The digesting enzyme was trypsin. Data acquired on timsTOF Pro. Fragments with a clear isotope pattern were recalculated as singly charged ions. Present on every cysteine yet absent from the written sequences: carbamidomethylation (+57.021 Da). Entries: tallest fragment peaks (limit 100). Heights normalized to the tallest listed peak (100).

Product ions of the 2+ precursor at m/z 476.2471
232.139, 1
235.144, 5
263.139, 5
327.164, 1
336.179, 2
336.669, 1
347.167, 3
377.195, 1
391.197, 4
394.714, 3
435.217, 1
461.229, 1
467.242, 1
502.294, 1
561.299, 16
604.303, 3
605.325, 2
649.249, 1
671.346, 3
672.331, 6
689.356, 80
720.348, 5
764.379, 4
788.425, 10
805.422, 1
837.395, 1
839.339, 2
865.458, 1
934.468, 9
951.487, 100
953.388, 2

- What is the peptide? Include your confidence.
  YVQK[hydroxyisobutyryl]DGR (prob. 0.90)

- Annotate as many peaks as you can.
  232.139 is y(2); 235.144 is a(2); 263.139 is b(2); 336.179 is y(5)-H2O²⁺; 336.669 is y(5)-NH3²⁺; 347.167 is y(3); 391.197 is b(3); 394.714 is y(6)²⁺; 467.242 is prec-H2O²⁺; 561.299 is y(4); 605.325 is b(4); 671.346 is y(5)-H2O; 672.331 is y(5)-NH3; 689.356 is y(5); 720.348 is b(5); 788.425 is y(6); 951.487 is prec

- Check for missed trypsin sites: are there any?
  Count: 0.

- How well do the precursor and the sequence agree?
  With a calculated m/z of 476.2483, the error comes to -2.6 ppm.

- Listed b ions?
  b2, b3, b4 and b5.

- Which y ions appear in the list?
  y2, y3, y4, y5 and y6.